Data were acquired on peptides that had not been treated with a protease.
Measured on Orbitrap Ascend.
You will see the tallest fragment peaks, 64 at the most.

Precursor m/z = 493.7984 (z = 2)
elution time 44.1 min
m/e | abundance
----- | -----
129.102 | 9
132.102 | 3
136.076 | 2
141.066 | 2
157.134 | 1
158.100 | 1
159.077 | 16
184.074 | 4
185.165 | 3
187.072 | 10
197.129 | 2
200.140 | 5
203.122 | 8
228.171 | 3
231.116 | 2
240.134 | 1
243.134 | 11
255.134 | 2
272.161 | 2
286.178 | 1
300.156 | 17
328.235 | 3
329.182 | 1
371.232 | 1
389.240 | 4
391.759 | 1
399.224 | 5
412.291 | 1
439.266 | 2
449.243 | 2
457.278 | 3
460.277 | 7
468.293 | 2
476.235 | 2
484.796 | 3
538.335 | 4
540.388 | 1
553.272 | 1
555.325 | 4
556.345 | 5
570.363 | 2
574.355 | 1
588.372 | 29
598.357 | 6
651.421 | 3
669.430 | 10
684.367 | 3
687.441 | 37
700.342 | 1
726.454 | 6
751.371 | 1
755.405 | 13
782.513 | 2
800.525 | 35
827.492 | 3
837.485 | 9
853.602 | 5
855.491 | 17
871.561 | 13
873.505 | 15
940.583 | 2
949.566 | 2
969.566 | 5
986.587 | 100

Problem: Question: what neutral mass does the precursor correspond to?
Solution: Applying (m/z − 1.00728) × 2 yields 985.582 Da.

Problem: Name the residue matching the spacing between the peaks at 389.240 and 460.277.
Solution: Subtraction gives 71.037, which matches the residue mass of alanine (A) (71.037).

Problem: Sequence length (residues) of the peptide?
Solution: Residue count: 9.

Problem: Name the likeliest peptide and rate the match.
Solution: DALVKAKEL
Match confidence: 99%

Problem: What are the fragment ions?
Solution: y1 +L = 132.102, y3 +KE = 389.240, y4 +A = 460.277, y5 +K = 588.372, y6 +V = 687.441, y7 +L = 800.525, y8 +A = 871.561, b2 +DA = 187.072, b3 +L = 300.156, b4 +V = 399.224, b6 +KA = 598.357, b7 +K = 726.454, b8 +E = 855.491, y2-H2O = 243.134, y3-H2O = 371.232, y5-H2O = 570.363, y5-NH3^2+ = 286.178, y6-H2O = 669.430, y7-H2O = 782.513, y7-H2O^2+ = 391.759, b8-H2O = 837.485, a2 = 159.077, a3 = 272.161, prec-H2O^2+ = 484.796, prec = 986.587, int(KA) = 200.140, int(VK) = 228.171, int(KAK) = 328.235, int(AKE) = 329.182, int(ALVK) = 412.291, int(KAKE) = 457.278